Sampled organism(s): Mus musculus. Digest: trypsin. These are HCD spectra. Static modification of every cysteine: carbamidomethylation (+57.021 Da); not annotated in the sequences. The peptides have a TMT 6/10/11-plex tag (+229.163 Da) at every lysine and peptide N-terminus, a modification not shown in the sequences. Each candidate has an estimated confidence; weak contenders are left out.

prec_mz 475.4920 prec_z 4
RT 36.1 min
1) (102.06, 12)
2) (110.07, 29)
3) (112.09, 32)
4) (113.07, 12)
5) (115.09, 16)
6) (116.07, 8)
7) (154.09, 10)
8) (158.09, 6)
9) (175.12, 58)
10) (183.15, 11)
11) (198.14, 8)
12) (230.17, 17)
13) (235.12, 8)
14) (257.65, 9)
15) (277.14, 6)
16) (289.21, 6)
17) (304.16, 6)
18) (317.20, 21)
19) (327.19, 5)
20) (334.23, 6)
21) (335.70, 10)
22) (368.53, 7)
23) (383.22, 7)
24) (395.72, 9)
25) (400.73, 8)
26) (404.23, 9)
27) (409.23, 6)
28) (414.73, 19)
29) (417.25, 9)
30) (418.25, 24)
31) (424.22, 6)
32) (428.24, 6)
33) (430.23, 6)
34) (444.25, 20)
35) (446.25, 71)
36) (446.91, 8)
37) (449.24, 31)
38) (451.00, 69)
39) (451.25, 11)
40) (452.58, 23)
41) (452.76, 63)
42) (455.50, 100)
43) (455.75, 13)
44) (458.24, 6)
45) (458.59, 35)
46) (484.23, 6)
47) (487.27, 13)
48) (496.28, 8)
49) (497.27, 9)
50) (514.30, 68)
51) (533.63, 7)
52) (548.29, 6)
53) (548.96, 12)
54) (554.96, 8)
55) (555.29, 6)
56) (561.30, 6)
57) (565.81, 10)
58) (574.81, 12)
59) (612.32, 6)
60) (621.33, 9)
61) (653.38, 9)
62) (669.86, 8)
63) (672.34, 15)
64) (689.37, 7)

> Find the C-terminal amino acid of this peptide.
R = arginine.

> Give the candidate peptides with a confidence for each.
SEPERS[Phospho]PHRPIER (99%)

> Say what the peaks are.
175.12 y1 +R, 304.16 y2 +E, 417.25 y3 +I, 514.30 y4 +P, 257.65 y4^2, 335.70 y5^2 +R, 404.23 y6^2 +H, 452.76 y7^2 +P, 317.20 b1 +S, 446.25 b2 +E, 672.34 b4 +PE, 414.73 b5^2 +R, 158.09 y1-NH3, 497.27 y4-NH3, 653.38 y5-NH3, 327.19 y5-NH3^2, 395.72 y6-NH3^2, 444.25 y7-NH3^2, 487.27 y8-H3PO4^2, 428.24 b2-H2O, 449.24 b6-H3PO4^2, 289.21 a1, 418.25 a2, 451.00 prec-H3PO4^4, 235.12 int. PH, 102.06 imm E, 110.07 imm H, 112.09 imm R-NH3, 230.17 intact tag, 451.25 prec-H3PO4^4 isotope

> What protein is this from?
3',5'-cyclic-AMP phosphodiesterase 4A (Pde4a, O89084), residues 55 to 67.

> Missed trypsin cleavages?
1; cleavage was missed after R5.